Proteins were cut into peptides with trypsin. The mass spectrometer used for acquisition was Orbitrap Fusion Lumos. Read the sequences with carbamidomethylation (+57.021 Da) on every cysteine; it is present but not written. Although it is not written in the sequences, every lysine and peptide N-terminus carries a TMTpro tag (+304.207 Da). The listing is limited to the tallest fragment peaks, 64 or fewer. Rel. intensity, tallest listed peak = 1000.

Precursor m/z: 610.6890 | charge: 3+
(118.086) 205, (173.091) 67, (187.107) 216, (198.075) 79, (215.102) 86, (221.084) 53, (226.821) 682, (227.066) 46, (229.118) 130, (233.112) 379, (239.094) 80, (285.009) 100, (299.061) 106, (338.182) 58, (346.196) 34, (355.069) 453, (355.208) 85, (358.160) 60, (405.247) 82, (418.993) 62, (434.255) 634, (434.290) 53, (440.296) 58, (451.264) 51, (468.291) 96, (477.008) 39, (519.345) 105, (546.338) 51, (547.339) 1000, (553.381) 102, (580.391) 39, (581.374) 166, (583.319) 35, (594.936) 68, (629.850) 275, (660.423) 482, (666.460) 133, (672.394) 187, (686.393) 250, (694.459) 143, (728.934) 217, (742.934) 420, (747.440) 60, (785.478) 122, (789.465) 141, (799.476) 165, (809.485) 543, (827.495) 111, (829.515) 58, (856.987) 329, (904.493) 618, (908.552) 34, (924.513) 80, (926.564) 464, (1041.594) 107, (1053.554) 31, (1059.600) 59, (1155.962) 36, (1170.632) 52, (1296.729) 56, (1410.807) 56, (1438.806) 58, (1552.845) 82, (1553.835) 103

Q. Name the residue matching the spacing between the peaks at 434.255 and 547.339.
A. The difference is 113.084, which corresponds to leucine or isoleucine (L/I), residue mass 113.084.

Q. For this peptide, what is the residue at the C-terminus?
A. Valine (V)

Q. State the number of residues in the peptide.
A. A total of 13 residues.

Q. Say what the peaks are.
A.
m/z 118.086: y_1
m/z 233.112: y_2
m/z 346.196: y_3
m/z 829.515: y_7
m/z 926.564: y_8
m/z 1041.594: y_9
m/z 1170.632: y_10
m/z 434.255: b_1
m/z 547.339: b_2
m/z 660.423: b_3
m/z 789.465: b_4
m/z 904.493: b_5
m/z 629.850: b_8^2
m/z 686.393: b_9^2
m/z 742.934: b_10^2
m/z 799.476: b_11^2
m/z 856.987: b_12^2
m/z 215.102: y_2-18
m/z 908.552: y_8-18
m/z 519.345: a_2
m/z 229.118: internal LD
m/z 355.208: internal PTR
m/z 358.160: internal LED
m/z 468.291: internal PTRL
m/z 581.374: internal PTRLL
m/z 694.459: internal PTRLLL

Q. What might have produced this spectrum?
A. ELLEDPTRLLLDV
Chance of being right: 0.99